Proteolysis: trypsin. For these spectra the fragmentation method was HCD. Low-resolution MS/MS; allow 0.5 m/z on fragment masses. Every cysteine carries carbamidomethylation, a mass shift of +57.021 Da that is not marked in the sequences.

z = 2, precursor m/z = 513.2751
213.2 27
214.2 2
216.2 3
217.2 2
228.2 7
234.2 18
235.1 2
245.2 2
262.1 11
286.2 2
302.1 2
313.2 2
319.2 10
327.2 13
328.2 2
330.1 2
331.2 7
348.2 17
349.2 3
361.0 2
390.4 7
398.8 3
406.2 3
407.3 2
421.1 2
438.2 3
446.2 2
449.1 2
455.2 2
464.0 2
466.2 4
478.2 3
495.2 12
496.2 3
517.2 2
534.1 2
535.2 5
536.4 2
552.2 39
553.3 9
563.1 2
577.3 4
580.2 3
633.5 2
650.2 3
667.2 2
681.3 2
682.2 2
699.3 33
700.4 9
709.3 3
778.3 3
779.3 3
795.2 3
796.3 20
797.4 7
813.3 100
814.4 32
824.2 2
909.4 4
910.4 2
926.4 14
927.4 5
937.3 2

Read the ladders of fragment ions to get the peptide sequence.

Precursor: m/z 513.2751; charge: 2+; neutral mass: 1024.536 Da.

y ladder (C-terminus first), start = water + proton (19.018):
y2 234.2: +215.2 = a gap, perhaps K/Q + S, or N + T
y3 348.2: +114.0 = N
y4 495.2: +147.0 = F
y5 552.2: +57.0 = G
y6 699.3: +147.1 = F
y7 813.3: +114.0 = N
y8 926.4: +113.1 = L/I
Delta mass, final y ion to intact peptide (MH+): 99.1 = V

b series, read from the N-terminus, beginning at a proton (1.007):
b2 213.2: +212.2 = a gap, perhaps D + P, or L/I + V
b3 327.2: +114.0 = N

Partial sequence: VLNFGFN(215.2 Da). Mass does not tell L from I, so L stands for either.

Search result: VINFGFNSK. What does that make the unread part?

The gap of 215.2 is SK, calculated 215.127.
The whole peptide comes to 1024.534 Da, against 1024.536 measured.

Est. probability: 0.99
Matched peaks: 213.2: b2, 234.2: y2, 327.2: b3, 330.1: y3-H2O, 331.2: y3-NH3, 348.2: y3, 478.2: y4-NH3, 495.2: y4, 496.2: y4 isotope, 535.2: y5-NH3, 552.2: y5, 553.3: y5 isotope, 682.2: y6-NH3, 699.3: y6, 700.4: y6 isotope, 795.2: y7-H2O, 796.3: y7-NH3, 797.4: y7-NH3 isotope, 813.3: y7, 814.4: y7 isotope, 909.4: y8-NH3, 910.4: y8-NH3 isotope, 926.4: y8, 927.4: y8 isotope